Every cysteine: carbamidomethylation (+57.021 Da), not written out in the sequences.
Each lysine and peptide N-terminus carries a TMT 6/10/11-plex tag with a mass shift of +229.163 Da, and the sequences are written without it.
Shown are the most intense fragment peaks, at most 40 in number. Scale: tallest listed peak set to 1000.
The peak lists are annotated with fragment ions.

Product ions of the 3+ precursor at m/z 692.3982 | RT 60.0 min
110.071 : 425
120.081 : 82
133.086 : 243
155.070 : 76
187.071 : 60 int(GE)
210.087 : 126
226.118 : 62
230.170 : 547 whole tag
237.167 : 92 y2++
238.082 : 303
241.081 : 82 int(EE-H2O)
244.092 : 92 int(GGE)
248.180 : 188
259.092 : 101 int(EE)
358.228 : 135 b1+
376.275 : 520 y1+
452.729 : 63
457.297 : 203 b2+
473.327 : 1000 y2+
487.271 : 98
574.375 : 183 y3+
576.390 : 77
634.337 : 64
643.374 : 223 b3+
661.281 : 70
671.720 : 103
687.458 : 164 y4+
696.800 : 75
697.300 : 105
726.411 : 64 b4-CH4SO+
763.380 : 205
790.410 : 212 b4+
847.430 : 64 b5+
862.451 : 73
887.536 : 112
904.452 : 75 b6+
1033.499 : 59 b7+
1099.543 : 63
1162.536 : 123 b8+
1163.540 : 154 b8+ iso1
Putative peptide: QVWM[Oxidation]GGEELILTPK
Estimated probability: 90%
Formula: C89[13C]8H157N19[15N]2O26S
Monoisotopic mass: 2074.1538 Da
Mass error: +9.1 ppm
Backbone bonds with an ion: 12 of 13
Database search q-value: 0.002
Residues whose order the peaks leave open: none

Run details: Peptides were generated by digestion with trypsin.